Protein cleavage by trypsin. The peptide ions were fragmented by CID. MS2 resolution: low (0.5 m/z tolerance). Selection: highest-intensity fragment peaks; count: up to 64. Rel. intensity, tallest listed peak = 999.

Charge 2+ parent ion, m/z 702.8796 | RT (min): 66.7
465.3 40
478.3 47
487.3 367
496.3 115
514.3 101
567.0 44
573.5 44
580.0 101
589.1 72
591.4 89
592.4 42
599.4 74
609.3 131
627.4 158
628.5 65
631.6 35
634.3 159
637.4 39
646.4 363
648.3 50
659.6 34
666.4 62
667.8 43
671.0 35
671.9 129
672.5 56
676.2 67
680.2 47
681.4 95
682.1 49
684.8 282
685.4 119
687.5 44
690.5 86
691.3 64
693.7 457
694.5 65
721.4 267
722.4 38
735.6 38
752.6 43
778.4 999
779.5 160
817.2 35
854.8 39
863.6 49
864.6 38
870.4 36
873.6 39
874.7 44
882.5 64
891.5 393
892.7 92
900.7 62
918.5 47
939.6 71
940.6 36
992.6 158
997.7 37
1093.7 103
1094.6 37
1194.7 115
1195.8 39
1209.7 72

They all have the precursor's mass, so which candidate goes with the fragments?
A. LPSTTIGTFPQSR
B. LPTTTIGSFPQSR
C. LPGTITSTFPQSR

B, LPTTTIGSFPQSR. Matched b and y fragment ions: 6 for A, 14 for B and 6 for C.

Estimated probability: 99%
Fragment ions: [(487.3, "y4"), (496.3, "b5-18"), (514.3, "b5"), (627.4, "b6"), (628.5, "b6 isotope"), (634.3, "y5"), (646.4, "y12^2"), (666.4, "b7-18"), (693.7, "prec-18^2"), (721.4, "y6"), (722.4, "y6 isotope"), (778.4, "y7"), (779.5, "y7 isotope"), (873.6, "y8-18"), (891.5, "y8"), (892.7, "y8 isotope"), (918.5, "b9"), (992.6, "y9"), (1093.7, "y10"), (1094.6, "y10 isotope"), (1194.7, "y11"), (1195.8, "y11 isotope")]